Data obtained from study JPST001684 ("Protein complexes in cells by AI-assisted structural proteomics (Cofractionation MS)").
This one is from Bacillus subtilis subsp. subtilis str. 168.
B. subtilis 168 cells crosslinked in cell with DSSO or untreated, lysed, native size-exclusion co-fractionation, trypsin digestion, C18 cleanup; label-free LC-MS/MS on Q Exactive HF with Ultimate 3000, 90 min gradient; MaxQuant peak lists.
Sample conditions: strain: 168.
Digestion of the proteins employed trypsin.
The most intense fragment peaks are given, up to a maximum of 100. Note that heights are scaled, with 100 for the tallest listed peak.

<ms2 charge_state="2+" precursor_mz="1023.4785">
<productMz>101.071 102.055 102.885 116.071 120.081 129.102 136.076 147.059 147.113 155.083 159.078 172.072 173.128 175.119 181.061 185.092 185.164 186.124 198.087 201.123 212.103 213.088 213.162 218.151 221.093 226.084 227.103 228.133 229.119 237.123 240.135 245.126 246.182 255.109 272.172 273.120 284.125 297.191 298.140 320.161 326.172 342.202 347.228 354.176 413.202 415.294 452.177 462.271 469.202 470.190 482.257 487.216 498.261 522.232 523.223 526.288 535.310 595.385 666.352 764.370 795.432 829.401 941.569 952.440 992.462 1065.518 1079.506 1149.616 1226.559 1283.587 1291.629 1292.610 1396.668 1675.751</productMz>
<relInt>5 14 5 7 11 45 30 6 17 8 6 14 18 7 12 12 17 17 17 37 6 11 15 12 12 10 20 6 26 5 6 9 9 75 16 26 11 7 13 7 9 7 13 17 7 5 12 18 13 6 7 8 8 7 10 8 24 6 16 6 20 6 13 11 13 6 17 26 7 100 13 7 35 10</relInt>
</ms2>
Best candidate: NGTVDYLGFSYYMSTTVK
Probability: 0.99
Not ruled out: none close
Chemical formula: C93H136N20O30S
Precursor mass error: -1.3 ppm
Share of listed intensity explained: 52%
Bond coverage: 14 of 17
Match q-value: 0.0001
Protein's organism: Bacillus subtilis
Observed mass: 2044.942 Da
Stretches of unproven order: N1-G2, V4-D5, S14-T15
Peaks accounted for: y1 147.113 | y2 246.182 | y3 347.228 | y5 535.310 | y6 666.352 | y7 829.401 | y8 992.462 | y9 1079.506 | y10 1226.559 | y11 1283.587 | y12 1396.668 | b2 172.072 | b3 273.120 | b5 487.216 | y1-H2O 129.102 | b3-H2O 255.109 | b4-H2O 354.176 | b5-H2O 469.202 | b5-NH3 470.190 | a3 245.126 | internal GT 159.078 | internal TV-CO 173.128 | internal TV 201.123 | Imm-F 120.081 | Imm-Y 136.076